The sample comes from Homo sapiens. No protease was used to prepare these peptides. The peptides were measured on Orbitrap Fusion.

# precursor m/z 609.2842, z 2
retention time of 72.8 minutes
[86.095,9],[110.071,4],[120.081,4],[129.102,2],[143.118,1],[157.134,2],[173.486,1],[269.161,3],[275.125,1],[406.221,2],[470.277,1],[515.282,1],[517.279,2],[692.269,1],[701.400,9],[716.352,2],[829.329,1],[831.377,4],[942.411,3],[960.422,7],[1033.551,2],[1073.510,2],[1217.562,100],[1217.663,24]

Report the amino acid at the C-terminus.
Leucine or isoleucine [L/I].

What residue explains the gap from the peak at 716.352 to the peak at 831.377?
The peaks are 115.025 apart, matching aspartate (D) with residue mass 115.027.

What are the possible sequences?
SGIEDYFHHL (firm)

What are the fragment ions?
86.095 = imm(L/I) | 110.071 = imm(H) | 120.081 = imm(F) | 269.161 = y2 | 406.221 = y3 | 716.352 = y5 | 831.377 = y6 | 942.411 = y7-H2O | 960.422 = y7 | 1073.510 = y8 | 1217.562 = parent

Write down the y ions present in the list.
y2, y3, y5, y6, y7 and y8.

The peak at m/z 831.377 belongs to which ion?
Identity of m/z 831.377: y6 - the last 6 residues (DYFHHL), charge 1+.

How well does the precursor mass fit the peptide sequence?
Error in ppm: +2.1 (calculated m/z 609.2829).

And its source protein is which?
Protein Aster-A (GRAMD1A, Q96CP6), residues 517 to 526.